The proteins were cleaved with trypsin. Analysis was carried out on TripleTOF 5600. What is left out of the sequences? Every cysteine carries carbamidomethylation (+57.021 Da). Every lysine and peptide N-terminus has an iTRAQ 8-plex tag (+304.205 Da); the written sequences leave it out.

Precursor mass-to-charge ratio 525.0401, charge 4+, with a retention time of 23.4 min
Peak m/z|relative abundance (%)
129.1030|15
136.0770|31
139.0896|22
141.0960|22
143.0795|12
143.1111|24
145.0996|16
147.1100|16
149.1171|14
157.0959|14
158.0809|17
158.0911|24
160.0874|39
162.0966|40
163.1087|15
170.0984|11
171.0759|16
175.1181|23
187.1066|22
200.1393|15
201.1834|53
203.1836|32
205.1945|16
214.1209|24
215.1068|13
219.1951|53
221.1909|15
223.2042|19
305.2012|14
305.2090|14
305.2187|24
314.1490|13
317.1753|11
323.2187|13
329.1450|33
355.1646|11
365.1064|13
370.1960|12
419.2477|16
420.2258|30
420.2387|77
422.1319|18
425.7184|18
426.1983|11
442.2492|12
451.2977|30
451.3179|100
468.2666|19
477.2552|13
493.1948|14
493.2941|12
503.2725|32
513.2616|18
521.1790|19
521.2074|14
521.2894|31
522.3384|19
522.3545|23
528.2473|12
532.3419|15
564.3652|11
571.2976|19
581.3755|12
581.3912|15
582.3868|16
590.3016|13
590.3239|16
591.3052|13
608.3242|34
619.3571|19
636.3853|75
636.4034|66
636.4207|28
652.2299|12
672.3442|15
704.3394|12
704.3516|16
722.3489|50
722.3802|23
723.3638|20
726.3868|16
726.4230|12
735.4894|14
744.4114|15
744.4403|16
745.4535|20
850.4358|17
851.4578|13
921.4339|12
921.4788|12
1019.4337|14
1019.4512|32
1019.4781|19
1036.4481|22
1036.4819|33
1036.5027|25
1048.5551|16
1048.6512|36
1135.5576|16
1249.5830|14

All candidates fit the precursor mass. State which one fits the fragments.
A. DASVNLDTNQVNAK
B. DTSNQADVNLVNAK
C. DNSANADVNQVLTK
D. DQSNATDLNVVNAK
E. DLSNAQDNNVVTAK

B. Series b and y, matched ions: 4 for A, 11 for B, 2 for C, 5 for D and 3 for E.

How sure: 0.99
Peak labels: 451.3179 -> y1 +K | 522.3545 -> y2 +A | 636.4034 -> y3 +N | 420.2387 -> b1 +D | 521.2894 -> b2 +T | 608.3242 -> b3 +S | 722.3489 -> b4 +N | 850.4358 -> b5 +Q | 1036.4819 -> b7 +AD | 1135.5576 -> b8 +V | 1249.5830 -> b9 +N | 503.2725 -> b2-H2O | 590.3016 -> b3-H2O | 704.3516 -> b4-H2O | 1019.4512 -> b7-NH3 | 493.2941 -> a2 | 329.1450 -> internal-DVN